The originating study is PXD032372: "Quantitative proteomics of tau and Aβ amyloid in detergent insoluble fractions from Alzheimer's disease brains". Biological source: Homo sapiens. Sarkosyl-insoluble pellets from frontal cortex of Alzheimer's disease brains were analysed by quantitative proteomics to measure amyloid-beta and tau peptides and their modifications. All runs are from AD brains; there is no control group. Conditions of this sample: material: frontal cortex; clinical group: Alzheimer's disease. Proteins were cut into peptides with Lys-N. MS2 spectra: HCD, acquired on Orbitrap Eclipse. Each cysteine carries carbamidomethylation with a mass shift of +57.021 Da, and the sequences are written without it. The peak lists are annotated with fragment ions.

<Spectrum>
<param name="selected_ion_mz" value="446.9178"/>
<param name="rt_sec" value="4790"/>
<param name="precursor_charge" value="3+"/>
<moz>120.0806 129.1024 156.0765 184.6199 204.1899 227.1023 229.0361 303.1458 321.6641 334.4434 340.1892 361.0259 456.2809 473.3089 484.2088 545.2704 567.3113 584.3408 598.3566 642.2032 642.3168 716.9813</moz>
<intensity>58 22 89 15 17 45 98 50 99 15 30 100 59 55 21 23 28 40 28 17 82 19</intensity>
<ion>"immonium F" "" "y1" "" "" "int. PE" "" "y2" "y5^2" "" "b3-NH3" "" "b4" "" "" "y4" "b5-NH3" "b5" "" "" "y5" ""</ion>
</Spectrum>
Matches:
  KVEVQLPELFH | secure
Precursor mass error: -2.1 ppm
Explained intensity: 60%
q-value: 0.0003
Stretches of unproven order: K1-V4, E8-L9